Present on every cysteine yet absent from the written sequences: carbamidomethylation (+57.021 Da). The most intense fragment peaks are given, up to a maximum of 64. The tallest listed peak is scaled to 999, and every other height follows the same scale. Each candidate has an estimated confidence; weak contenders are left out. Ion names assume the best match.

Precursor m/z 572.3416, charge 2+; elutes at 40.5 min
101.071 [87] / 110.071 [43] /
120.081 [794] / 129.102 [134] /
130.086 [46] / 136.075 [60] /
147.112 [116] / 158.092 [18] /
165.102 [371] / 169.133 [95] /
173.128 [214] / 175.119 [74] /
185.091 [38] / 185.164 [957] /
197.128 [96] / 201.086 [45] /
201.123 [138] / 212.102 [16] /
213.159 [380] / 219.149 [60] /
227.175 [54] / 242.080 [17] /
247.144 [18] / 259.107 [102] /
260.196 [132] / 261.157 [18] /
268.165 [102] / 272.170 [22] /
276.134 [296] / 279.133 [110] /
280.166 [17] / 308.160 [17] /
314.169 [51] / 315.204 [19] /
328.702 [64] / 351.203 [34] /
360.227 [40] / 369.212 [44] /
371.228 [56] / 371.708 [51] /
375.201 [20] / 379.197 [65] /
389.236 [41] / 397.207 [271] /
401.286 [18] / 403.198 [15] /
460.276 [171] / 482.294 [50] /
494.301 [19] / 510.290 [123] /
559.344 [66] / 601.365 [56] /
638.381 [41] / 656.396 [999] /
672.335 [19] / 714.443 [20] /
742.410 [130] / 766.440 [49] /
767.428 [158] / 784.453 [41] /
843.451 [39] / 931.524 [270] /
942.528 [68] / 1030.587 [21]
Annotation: {"147.112": "y1", "260.196": "y2", "389.236": "y3", "460.276": "y4", "559.344": "y5", "656.396": "y6", "328.702": "y6++", "784.453": "y7", "931.524": "y8", "1030.587": "y9", "213.159": "b2", "360.227": "b3", "129.102": "y1-H2O", "130.086": "y1-NH3", "371.228": "y3-H2O", "638.381": "y6-H2O", "766.440": "y7-H2O", "767.428": "y7-NH3", "185.164": "a2", "169.133": "int PV-CO", "197.128": "int PV", "201.086": "int AE", "219.149": "int VF-CO", "247.144": "int VF", "268.165": "int PVA", "276.134": "int FQ", "314.169": "int AEL", "375.201": "int VFQ", "397.207": "int PVAE", "510.290": "int PVAEL", "101.071": "immonium Q", "120.081": "immonium F"}
Rank 1: LVFQPVAELK
ID confidence: 0.99
Theoretical neutral mass: 1142.6699 Da
Error: -1.1 ppm
Matched intensity: 75%
Backbone bonds with an ion: 9 of 9
Protein's organism: Homo sapiens
Measured neutral mass: 1142.669 Da
Order not fixed by the main ion series: none

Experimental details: Sample organism: Homo sapiens. The sample: run type: fraction series; strain: HCCLM3; material: cells; health: hepatocellular carcinoma; method: Q Exactive, data-dependent LC-MS/MS. Frag. method: HCD.